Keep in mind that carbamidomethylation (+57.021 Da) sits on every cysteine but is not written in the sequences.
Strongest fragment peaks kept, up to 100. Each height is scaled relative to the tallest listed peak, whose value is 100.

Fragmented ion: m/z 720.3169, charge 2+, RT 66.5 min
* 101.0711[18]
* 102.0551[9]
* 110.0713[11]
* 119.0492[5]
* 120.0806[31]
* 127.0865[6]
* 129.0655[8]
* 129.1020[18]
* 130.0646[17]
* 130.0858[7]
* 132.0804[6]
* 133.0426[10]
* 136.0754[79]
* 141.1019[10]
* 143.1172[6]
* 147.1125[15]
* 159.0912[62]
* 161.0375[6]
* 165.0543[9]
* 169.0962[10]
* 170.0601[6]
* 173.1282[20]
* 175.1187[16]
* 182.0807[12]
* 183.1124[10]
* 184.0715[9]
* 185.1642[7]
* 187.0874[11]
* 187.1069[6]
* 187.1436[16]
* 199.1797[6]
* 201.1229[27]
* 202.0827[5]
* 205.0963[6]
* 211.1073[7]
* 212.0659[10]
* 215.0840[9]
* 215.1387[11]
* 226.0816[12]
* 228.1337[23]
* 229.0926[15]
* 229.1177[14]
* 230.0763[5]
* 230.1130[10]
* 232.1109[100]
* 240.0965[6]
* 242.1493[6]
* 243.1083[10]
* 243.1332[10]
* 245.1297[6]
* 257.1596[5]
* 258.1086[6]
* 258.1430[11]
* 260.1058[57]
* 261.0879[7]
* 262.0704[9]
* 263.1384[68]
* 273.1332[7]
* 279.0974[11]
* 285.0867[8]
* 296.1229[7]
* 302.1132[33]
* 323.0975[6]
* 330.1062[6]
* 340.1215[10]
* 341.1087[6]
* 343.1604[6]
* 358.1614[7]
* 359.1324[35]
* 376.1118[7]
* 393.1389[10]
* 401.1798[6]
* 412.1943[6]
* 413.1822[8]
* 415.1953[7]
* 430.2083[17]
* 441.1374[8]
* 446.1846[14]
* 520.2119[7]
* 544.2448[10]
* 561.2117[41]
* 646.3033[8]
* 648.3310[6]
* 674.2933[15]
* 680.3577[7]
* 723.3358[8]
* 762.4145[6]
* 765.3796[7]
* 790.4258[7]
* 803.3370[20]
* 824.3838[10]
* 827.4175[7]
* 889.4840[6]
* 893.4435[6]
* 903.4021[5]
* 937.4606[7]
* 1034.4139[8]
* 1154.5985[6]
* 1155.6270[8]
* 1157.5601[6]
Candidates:
#1 CVWDIEVQNNY	very high
Chemical formula: C63H90N16O21S
Monoisotopic mass: 1438.6187 Da
Precursor mass error: +0.4 ppm
Share of listed intensity explained: 37%
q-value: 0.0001
Protein match: Scavenger receptor cysteine-rich domain-containing protein DMBT1 (DMBT1, Q9UGM3)
Measured neutral mass: 1438.619 Da
Termini: one end was not made by the enzyme
Peak labels:
232.1109	a2+
136.0754	immonium Y
159.0912	immonium W
260.1058	b2+
561.2117	b4+
803.3370	b6+
101.0711	immonium Q
674.2933	b5+
446.1846	b3+
182.0807	y1+
279.0974	y2-NH3+
393.1389	y3-NH3+
133.0426	a1+
102.0551	immonium E
646.3033	a5+
415.1953	int WDI
520.2119	y4-H2O+
296.1229	y2+
358.1614	int DIE
401.1798	int VWD

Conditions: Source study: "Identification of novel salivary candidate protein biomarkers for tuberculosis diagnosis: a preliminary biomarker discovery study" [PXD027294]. The sample comes from Homo sapiens. Saliva from people presenting with symptoms suggestive of tuberculosis was profiled by label-free shotgun proteomics to find candidate diagnostic protein biomarkers. Eleven confirmed TB cases were age-matched with eleven patients with other respiratory diseases, and pooled TB and non-TB samples were also run. Proteolytic enzyme: trypsin. Mass spectrometer Q Exactive, fragmentation HCD.